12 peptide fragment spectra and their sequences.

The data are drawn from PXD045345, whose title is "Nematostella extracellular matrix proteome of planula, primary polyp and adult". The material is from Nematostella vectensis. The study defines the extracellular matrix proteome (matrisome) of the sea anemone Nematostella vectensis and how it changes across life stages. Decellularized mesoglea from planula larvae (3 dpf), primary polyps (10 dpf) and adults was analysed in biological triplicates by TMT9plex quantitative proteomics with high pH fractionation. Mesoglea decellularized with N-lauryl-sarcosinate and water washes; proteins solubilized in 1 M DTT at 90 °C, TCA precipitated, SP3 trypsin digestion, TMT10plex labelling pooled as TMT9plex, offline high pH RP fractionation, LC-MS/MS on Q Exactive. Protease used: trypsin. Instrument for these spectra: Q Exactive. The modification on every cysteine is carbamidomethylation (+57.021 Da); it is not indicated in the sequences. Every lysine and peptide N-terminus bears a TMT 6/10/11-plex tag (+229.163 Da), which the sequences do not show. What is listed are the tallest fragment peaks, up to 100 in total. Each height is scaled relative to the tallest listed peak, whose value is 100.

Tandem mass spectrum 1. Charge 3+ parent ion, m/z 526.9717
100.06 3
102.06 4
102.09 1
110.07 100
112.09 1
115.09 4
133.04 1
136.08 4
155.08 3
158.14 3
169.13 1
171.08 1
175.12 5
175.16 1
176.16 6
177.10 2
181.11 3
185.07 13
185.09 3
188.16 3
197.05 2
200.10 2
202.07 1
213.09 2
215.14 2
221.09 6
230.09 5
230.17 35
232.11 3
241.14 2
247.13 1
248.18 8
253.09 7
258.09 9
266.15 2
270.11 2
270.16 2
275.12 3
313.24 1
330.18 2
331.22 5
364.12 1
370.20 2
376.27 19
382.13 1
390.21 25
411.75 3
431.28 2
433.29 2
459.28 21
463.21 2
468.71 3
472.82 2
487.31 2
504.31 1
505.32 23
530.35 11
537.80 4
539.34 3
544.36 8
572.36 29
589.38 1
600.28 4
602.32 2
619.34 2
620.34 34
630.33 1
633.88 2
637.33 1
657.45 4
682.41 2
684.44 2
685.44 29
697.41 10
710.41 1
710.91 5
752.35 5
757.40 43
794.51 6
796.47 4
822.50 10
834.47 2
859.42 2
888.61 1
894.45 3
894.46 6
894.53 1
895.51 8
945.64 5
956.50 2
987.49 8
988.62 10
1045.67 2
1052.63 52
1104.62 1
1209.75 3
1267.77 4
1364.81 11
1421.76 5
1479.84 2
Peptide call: TQILHHDEK, probability 99%
Precursor error: +0.1 ppm
Bonds covered: 8 of 8
Fragment annotation:
- y(1), 376.27
- y(2), 505.32
- y(3), 620.34
- y(4), 757.40
- y(5), 894.46
- b(1), 331.22
- b(2), 459.28
- b(3), 572.36
- b(4), 685.44
- b(5), 822.50
- b(5)^2, 411.75
- b(7)^2, 537.80
- b(8)^2, 602.32
- y(2)-H2O, 487.31
- y(4)-H2O^2, 370.20
- a(2), 431.28
- a(3), 544.36
- a(4), 657.45
- a(5), 794.51
- int. HH-CO, 247.13
- int. HD, 253.09
- int. HH, 275.12
- int. HDE-H2O, 364.12
- int. HDE, 382.13
- E immonium, 102.06
- H immonium, 110.07
- whole tag, 230.17

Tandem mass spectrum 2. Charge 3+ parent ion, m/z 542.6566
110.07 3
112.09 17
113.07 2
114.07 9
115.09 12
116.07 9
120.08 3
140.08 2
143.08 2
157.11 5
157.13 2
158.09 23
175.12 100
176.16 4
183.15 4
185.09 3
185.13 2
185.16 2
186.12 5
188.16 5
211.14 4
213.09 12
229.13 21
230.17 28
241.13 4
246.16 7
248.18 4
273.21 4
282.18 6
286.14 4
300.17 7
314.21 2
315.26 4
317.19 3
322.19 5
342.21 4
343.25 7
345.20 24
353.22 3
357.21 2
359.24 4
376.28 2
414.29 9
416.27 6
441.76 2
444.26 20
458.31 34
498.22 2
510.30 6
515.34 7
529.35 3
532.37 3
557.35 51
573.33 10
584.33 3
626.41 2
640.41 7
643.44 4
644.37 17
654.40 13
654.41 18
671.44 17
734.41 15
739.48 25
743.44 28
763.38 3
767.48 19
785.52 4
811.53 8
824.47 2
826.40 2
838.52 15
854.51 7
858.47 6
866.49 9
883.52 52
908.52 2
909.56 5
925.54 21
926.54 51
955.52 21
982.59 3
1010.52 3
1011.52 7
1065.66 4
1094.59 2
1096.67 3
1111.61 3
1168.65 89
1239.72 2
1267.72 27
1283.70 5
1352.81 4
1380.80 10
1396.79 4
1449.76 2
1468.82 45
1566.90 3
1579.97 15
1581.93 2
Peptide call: LATRPDVADVIAR, probability 99%
Precursor error: +1.0 ppm
Bonds covered: 12 of 12
Fragment annotation:
- y(1), 175.12
- y(2), 246.16
- y(3), 359.24
- y(4), 458.31
- y(5), 573.33
- y(6), 644.37
- y(7), 743.44
- y(8), 858.47
- y(9), 955.52
- y(10), 1111.61
- y(12), 1283.70
- b(1), 343.25
- b(2), 414.29
- b(3), 515.34
- b(4), 671.44
- b(6), 883.52
- b(7), 982.59
- b(9), 1168.65
- b(10), 1267.72
- b(11), 1380.80
- y(1)-H2O, 157.11
- y(1)-NH3, 158.09
- y(2)-NH3, 229.13
- y(3)-NH3, 342.21
- y(10)-NH3, 1094.59
- b(4)-NH3, 654.41
- b(6)-NH3, 866.49
- a(1), 315.26
- a(4), 643.44
- a(10), 1239.72
- a(11), 1352.81
- int. IA-CO, 157.13
- int. PD-CO, 185.09
- int. IA, 185.13
- int. PD, 213.09
- int. DVA, 286.14
- int. PDVAD, 498.22
- R-NH3 immonium, 112.09
- whole tag, 230.17

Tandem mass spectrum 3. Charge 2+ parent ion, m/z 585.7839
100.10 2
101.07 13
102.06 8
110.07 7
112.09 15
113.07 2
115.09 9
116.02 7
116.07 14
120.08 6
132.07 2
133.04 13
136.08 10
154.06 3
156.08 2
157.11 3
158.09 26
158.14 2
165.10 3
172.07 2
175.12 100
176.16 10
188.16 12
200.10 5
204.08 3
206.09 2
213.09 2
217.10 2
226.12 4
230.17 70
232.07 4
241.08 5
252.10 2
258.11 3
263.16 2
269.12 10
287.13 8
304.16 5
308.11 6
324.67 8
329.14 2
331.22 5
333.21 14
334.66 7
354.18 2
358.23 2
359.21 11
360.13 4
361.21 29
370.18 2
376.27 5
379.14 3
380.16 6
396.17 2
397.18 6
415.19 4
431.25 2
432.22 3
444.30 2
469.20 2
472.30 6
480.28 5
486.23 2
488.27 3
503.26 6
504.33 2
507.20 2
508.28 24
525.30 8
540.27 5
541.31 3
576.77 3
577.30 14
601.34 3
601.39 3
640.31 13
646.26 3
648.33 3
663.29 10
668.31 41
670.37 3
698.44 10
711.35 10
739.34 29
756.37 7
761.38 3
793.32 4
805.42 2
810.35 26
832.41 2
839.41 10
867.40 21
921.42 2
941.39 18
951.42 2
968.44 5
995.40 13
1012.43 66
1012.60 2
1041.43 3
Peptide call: MFCAQER, probability 99%
Precursor error: +0.7 ppm
Bonds covered: 6 of 6
Fragment annotation:
- y(1), 175.12
- y(2), 304.16
- y(3), 432.22
- y(4), 503.26
- y(5), 663.29
- y(6), 810.35
- b(1), 361.21
- b(2), 508.28
- b(3), 668.31
- b(4), 739.34
- b(5), 867.40
- y(1)-H2O, 157.11
- y(1)-NH3, 158.09
- y(2)-NH3, 287.13
- y(3)-NH3, 415.19
- y(4)-NH3, 486.23
- y(5)-NH3, 646.26
- y(6)-NH3, 793.32
- a(1), 333.21
- a(2), 480.28
- a(3), 640.31
- a(4), 711.35
- a(5), 839.41
- p-H2O^2, 576.77
- int. AQ, 200.10
- int. CA-CO, 204.08
- int. CA, 232.07
- int. QE, 258.11
- int. FC, 308.11
- int. AQE, 329.14
- int. CAQ, 360.13
- int. FCA, 379.14
- int. FCAQ, 507.20
- Q immonium, 101.07
- E immonium, 102.06
- R-NH3 immonium, 112.09
- F immonium, 120.08
- C(cam) immonium, 133.04
- whole tag, 230.17

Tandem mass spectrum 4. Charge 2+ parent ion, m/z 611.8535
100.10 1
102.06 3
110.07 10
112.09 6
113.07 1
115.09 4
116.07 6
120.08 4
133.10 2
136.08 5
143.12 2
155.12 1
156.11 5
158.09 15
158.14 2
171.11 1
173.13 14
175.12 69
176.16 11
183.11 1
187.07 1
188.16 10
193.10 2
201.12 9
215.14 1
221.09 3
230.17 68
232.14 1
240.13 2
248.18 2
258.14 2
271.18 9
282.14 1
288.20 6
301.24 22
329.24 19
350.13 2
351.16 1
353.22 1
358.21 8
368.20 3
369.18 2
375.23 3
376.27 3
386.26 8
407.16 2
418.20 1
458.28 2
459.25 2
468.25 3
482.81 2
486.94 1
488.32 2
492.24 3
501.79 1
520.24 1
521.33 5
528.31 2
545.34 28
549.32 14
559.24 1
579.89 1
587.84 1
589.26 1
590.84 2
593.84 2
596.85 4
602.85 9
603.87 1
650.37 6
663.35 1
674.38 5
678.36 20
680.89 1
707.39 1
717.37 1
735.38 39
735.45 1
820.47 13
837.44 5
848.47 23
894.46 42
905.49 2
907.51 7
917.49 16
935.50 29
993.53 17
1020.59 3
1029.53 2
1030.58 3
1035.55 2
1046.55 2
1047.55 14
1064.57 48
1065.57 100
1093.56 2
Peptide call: VGYEGLSIR, probability 99%
Precursor error: +0.3 ppm
Bonds covered: 8 of 8
Fragment annotation:
- y(1), 175.12
- y(2), 288.20
- y(3), 375.23
- y(4), 488.32
- y(5), 545.34
- y(6), 674.38
- y(7), 837.44
- y(8), 894.46
- b(1), 329.24
- b(2), 386.26
- b(3), 549.32
- b(4), 678.36
- b(5), 735.38
- b(6), 848.47
- b(7), 935.50
- y(1)-NH3, 158.09
- y(2)-NH3, 271.18
- y(3)-NH3, 358.21
- y(5)-NH3, 528.31
- b(5)-H2O, 717.37
- b(7)-H2O, 917.49
- b(8)-H2O, 1030.58
- a(1), 301.24
- a(3), 521.33
- a(4), 650.37
- a(5), 707.39
- a(6), 820.47
- a(7), 907.51
- p-H2O^2, 602.85
- int. GL-CO, 143.12
- int. GL, 171.11
- int. LS-CO, 173.13
- int. LS-H2O, 183.11
- int. EG, 187.07
- int. GY-CO, 193.10
- int. LS, 201.12
- int. GY, 221.09
- int. GLS-H2O, 240.13
- int. GLS, 258.14
- int. GYE, 350.13
- int. GYEG, 407.16
- E immonium, 102.06
- R-NH3 immonium, 112.09
- Y immonium, 136.08
- whole tag, 230.17

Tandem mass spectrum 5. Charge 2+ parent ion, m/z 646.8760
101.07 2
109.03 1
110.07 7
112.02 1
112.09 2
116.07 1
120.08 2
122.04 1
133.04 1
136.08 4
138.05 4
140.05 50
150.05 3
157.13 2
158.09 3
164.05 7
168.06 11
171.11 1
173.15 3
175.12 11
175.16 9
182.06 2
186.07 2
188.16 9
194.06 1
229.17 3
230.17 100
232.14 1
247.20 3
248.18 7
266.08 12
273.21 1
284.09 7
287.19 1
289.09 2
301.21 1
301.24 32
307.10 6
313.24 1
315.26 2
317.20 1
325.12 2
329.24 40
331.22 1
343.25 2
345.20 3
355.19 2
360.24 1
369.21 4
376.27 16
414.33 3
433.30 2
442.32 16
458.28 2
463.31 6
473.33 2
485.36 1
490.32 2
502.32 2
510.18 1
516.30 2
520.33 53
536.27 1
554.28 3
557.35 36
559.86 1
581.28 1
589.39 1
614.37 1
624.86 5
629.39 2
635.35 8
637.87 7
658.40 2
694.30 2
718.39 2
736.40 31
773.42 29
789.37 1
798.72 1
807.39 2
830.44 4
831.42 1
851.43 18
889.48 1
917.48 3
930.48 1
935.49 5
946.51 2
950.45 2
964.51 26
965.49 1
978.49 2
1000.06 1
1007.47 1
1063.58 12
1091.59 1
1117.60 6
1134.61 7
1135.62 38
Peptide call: VIDTDGSK, probability 99%
Precursor error: -1.1 ppm
Bonds covered: 7 of 7
Fragment annotation:
- y(1), 376.27
- y(2), 463.31
- y(3), 520.33
- y(4), 635.35
- y(5), 736.40
- y(6), 851.43
- y(7), 964.51
- b(1), 329.24
- b(2), 442.32
- b(3), 557.35
- b(4), 658.40
- b(5), 773.42
- b(6), 830.44
- b(7), 917.48
- y(3)-H2O, 502.32
- y(5)-H2O, 718.39
- a(1), 301.24
- a(2), 414.33
- a(7), 889.48
- p-H2O^2, 637.87
- whole tag, 230.17

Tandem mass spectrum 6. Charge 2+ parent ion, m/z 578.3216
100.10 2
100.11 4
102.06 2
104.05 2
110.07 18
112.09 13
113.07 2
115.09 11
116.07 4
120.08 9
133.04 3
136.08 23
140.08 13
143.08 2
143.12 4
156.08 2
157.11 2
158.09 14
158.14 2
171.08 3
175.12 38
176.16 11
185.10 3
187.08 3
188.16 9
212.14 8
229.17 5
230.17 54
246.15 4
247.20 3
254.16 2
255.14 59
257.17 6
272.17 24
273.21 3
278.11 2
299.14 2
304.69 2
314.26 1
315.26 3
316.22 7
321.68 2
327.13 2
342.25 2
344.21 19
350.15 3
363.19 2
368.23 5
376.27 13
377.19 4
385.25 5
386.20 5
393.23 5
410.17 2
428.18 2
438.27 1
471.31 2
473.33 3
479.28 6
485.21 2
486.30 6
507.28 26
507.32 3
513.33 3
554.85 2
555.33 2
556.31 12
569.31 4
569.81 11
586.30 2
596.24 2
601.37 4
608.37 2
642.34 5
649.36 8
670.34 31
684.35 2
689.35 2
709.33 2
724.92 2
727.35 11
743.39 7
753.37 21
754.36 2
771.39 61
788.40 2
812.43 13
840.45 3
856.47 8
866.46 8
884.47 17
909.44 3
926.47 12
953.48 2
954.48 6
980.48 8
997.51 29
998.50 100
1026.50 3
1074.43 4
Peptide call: NYYTLPR, probability 99%
Precursor error: -0.0 ppm
Bonds covered: 6 of 6
Fragment annotation:
- y(1), 175.12
- y(2), 272.17
- y(3), 385.25
- y(4), 486.30
- y(5), 649.36
- y(6), 812.43
- b(1), 344.21
- b(2), 507.28
- b(3), 670.34
- b(4), 771.39
- b(5), 884.47
- y(1)-H2O, 157.11
- y(1)-NH3, 158.09
- y(2)-H2O, 254.16
- y(2)-NH3, 255.14
- y(3)-NH3, 368.23
- b(4)-H2O, 753.37
- b(4)-NH3, 754.36
- b(5)-H2O, 866.46
- a(1), 316.22
- a(2), 479.28
- a(3), 642.34
- a(4), 743.39
- a(5), 856.47
- p-H2O^2, 569.31
- p-NH3^2, 569.81
- int. YY-CO, 299.14
- int. YY, 327.13
- int. YYT-H2O, 410.17
- int. YYT, 428.18
- R-NH3 immonium, 112.09
- Y immonium, 136.08
- whole tag, 230.17

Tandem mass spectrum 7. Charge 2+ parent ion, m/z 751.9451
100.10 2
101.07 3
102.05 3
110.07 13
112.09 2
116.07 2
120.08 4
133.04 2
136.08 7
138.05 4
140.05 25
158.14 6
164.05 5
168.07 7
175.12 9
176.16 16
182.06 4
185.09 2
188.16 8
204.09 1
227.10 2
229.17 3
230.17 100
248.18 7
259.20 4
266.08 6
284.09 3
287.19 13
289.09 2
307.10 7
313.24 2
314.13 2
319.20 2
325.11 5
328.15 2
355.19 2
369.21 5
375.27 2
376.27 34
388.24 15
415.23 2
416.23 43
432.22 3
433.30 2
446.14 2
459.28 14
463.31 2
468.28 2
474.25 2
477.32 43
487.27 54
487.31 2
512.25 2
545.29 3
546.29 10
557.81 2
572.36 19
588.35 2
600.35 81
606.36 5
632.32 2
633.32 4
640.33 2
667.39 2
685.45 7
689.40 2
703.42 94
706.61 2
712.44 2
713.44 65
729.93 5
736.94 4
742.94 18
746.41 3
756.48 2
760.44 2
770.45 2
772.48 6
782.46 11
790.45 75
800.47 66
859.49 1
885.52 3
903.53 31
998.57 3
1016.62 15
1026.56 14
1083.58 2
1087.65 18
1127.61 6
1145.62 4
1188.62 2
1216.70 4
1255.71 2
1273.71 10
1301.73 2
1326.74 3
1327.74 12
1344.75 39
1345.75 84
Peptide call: GEALLSPETK, probability 99%
Precursor error: -0.1 ppm
Bonds covered: 9 of 9
Fragment annotation:
- y(1), 376.27
- y(2), 477.32
- y(3), 606.36
- y(4), 703.42
- y(5), 790.45
- y(6), 903.53
- y(7), 1016.62
- y(8), 1087.65
- y(9), 1216.70
- b(1), 287.19
- b(2), 416.23
- b(3), 487.27
- b(4), 600.35
- b(5), 713.44
- b(6), 800.47
- b(8), 1026.56
- b(9), 1127.61
- y(3)-H2O, 588.35
- y(6)-H2O, 885.52
- b(6)-H2O, 782.46
- a(1), 259.20
- a(2), 388.24
- a(3), 459.28
- a(4), 572.36
- a(8), 998.57
- p-H2O^2, 742.94
- int. SP, 185.09
- int. PE, 227.10
- int. SPE, 314.13
- int. PET, 328.15
- E immonium, 102.05
- whole tag, 230.17

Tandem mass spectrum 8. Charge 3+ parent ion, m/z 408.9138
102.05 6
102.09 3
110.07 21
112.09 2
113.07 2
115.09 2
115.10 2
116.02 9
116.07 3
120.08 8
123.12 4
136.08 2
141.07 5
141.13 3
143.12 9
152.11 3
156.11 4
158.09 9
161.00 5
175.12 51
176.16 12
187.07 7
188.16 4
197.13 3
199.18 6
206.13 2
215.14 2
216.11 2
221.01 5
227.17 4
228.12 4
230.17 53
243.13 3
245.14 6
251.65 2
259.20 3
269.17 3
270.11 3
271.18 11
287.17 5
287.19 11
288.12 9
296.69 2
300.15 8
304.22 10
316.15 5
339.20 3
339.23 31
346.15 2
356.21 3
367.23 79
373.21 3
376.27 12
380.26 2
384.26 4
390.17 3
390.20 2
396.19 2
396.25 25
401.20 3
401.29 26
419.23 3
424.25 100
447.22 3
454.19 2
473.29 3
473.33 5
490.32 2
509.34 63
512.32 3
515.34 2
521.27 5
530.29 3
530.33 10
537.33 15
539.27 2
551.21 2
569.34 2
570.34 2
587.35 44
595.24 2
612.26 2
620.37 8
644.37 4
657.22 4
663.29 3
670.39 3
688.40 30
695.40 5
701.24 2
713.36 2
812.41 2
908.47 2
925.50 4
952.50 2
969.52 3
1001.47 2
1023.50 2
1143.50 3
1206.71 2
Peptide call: HGLTGELLR, probability 99%
Precursor error: +0.5 ppm
Bonds covered: 7 of 8
Fragment annotation:
- y(1), 175.12
- y(3), 401.29
- y(4), 530.33
- y(5), 587.35
- y(6), 688.40
- b(1), 367.23
- b(2), 424.25
- b(3), 537.33
- b(3)^2, 269.17
- b(5), 695.40
- y(1)-NH3, 158.09
- y(2)-NH3, 271.18
- y(3)-NH3, 384.26
- y(4)-H2O, 512.32
- y(5)-H2O, 569.34
- y(6)-H2O, 670.39
- b(4)-H2O, 620.37
- b(5)-H2O^2, 339.20
- a(1), 339.23
- a(2), 396.25
- a(3), 509.34
- int. GE, 187.07
- int. LT-H2O, 197.13
- int. LL-CO, 199.18
- int. LT, 215.14
- int. LL, 227.17
- int. EL, 243.13
- int. TGE-H2O, 270.11
- int. TGE, 288.12
- int. GEL, 300.15
- int. LTGE, 401.20
- E immonium, 102.05
- H immonium, 110.07
- R-NH3 immonium, 112.09
- whole tag, 230.17

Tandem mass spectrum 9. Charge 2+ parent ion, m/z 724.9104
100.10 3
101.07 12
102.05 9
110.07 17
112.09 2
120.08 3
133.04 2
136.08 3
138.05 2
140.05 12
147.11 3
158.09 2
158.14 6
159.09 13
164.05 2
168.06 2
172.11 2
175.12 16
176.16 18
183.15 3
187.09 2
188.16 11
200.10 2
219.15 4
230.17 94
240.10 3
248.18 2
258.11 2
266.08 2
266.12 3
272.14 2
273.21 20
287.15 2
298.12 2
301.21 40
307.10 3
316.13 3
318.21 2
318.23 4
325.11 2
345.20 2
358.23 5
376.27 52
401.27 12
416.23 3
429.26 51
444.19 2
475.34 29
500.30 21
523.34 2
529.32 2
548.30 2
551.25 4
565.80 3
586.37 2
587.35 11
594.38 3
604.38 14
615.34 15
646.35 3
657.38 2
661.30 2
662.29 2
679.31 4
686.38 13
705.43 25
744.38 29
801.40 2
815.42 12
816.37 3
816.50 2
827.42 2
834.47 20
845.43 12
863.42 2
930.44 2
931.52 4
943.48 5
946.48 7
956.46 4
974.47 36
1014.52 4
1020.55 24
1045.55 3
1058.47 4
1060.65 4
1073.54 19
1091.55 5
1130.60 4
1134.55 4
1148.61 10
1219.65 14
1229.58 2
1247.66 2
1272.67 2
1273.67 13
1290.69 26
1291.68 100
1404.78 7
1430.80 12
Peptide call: AQWETEVK, probability 99%
Precursor error: -1.0 ppm
Bonds covered: 7 of 7
Fragment annotation:
- y(1), 376.27
- y(2), 475.34
- y(3), 604.38
- y(4), 705.43
- y(5), 834.47
- y(6), 1020.55
- y(7), 1148.61
- b(1), 301.21
- b(2), 429.26
- b(3), 615.34
- b(4), 744.38
- b(5), 845.43
- b(6), 974.47
- b(7), 1073.54
- y(3)-H2O, 586.37
- y(7)-H2O, 1130.60
- y(7)-H2O^2, 565.80
- b(5)-H2O, 827.42
- b(6)-H2O, 956.46
- a(1), 273.21
- a(2), 401.27
- a(3), 587.35
- a(6), 946.48
- a(7), 1045.55
- int. WE-H2O, 298.12
- int. WE, 316.13
- int. QWE, 444.19
- Q immonium, 101.07
- E immonium, 102.05
- W immonium, 159.09
- whole tag, 230.17

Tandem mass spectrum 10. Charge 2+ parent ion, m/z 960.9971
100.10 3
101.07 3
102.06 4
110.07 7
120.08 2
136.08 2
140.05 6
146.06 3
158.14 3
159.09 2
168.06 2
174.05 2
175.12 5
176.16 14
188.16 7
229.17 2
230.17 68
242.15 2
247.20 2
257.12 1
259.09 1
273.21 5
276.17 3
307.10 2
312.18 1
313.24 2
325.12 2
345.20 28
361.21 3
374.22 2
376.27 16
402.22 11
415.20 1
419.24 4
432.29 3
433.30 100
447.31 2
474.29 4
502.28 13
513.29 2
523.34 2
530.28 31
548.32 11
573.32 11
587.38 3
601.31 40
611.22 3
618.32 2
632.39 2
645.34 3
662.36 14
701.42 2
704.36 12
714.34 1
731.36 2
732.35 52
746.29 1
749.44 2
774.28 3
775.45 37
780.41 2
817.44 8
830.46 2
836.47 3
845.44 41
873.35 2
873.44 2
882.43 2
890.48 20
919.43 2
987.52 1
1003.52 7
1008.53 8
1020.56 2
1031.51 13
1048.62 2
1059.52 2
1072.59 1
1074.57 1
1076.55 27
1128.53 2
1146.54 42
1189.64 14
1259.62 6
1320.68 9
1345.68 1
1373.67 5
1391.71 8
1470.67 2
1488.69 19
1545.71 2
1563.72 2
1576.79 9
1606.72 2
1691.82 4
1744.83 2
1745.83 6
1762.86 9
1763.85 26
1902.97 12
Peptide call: DGQAMLWDLNDGK, probability 99%
Precursor error: -1.1 ppm
Bonds covered: 12 of 12
Fragment annotation:
- y(1), 376.27
- y(2), 433.30
- y(3), 548.32
- y(4), 662.36
- y(5), 775.45
- y(6), 890.48
- y(7), 1076.55
- y(8), 1189.64
- y(9), 1320.68
- y(10), 1391.71
- y(12), 1576.79
- b(1), 345.20
- b(2), 402.22
- b(3), 530.28
- b(4), 601.31
- b(5), 732.35
- b(6), 845.44
- b(7), 1031.51
- b(8), 1146.54
- b(9), 1259.62
- b(10), 1373.67
- b(11), 1488.69
- b(12), 1545.71
- y(4)-NH3, 645.34
- y(6)-NH3, 873.44
- y(7)-NH3, 1059.52
- b(5)-H2O, 714.34
- b(8)-H2O, 1128.53
- b(11)-H2O, 1470.67
- a(2), 374.22
- a(3), 502.28
- a(4), 573.32
- a(5), 704.36
- a(6), 817.44
- a(7), 1003.52
- a(10), 1345.68
- int. GQA, 257.12
- int. LWD, 415.20
- Q immonium, 101.07
- W immonium, 159.09
- whole tag, 230.17

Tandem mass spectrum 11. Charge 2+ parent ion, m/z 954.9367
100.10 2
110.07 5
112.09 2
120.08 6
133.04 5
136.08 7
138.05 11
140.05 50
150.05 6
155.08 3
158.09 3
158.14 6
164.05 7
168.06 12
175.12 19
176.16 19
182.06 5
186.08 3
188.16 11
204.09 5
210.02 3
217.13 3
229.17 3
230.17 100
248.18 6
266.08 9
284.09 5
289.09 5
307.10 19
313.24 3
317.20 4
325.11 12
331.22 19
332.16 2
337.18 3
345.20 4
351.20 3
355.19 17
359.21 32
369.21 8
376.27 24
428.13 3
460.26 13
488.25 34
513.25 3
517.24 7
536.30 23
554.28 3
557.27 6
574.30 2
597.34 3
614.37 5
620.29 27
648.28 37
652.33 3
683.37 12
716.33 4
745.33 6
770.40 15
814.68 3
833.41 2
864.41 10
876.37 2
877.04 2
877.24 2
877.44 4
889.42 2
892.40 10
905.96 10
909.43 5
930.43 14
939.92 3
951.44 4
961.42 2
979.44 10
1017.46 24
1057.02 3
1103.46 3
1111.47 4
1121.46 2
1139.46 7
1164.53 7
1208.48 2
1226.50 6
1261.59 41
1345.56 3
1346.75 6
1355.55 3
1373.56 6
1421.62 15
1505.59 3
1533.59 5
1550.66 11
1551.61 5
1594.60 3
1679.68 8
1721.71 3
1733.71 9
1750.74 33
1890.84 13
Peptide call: EECPFSCSFCK, probability 99%
Precursor error: -1.7 ppm
Bonds covered: 10 of 10
Fragment annotation:
- y(1), 376.27
- y(2), 536.30
- y(3), 683.37
- y(4), 770.40
- y(5), 930.43
- y(6), 1017.46
- y(7), 1164.53
- y(8), 1261.59
- y(9), 1421.62
- y(10), 1550.66
- b(1), 359.21
- b(2), 488.25
- b(3), 648.28
- b(4), 745.33
- b(5), 892.40
- b(6), 979.44
- b(7), 1139.46
- b(8), 1226.50
- b(9), 1373.56
- b(10), 1533.59
- b(6)-H2O, 961.42
- b(7)-H2O, 1121.46
- b(8)-H2O, 1208.48
- b(9)-H2O, 1355.55
- a(1), 331.22
- a(2), 460.26
- a(3), 620.29
- a(5), 864.41
- a(6), 951.44
- a(7), 1111.47
- a(9), 1345.56
- a(10), 1505.59
- int. PFS, 332.16
- F immonium, 120.08
- C(cam) immonium, 133.04
- whole tag, 230.17

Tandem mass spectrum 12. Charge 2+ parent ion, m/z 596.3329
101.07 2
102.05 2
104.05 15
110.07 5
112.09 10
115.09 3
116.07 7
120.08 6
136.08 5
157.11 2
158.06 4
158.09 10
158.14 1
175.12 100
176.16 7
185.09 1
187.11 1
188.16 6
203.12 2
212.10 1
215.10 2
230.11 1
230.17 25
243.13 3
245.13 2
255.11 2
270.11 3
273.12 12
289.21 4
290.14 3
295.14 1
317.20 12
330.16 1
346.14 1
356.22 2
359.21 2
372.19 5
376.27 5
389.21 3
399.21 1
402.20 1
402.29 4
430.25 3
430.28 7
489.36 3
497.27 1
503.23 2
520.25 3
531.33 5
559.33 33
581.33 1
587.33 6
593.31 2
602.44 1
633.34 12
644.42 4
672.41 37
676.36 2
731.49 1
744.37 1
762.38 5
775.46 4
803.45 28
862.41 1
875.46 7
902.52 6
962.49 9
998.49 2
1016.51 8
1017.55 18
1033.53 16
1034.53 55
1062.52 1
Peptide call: SLELMVDR, probability 99%
Precursor error: -1.6 ppm
Bonds covered: 7 of 7
Fragment annotation:
- y(1), 175.12
- y(2), 290.14
- y(3), 389.21
- y(4), 520.25
- y(5), 633.34
- y(6), 762.38
- y(7), 875.46
- b(1), 317.20
- b(2), 430.28
- b(3), 559.33
- b(4), 672.41
- b(5), 803.45
- b(6), 902.52
- b(7), 1017.55
- y(1)-H2O, 157.11
- y(1)-NH3, 158.09
- y(2)-NH3, 273.12
- y(3)-NH3, 372.19
- y(4)-NH3, 503.23
- y(6)-H2O, 744.37
- a(1), 289.21
- a(2), 402.29
- a(3), 531.33
- a(4), 644.42
- a(5), 775.46
- p-H2O^2, 587.33
- int. VD-CO, 187.11
- int. VD, 215.10
- int. LE, 243.13
- int. LM, 245.13
- int. MVD, 346.14
- int. LEL, 356.22
- E immonium, 102.05
- M immonium, 104.05
- R-NH3 immonium, 112.09
- whole tag, 230.17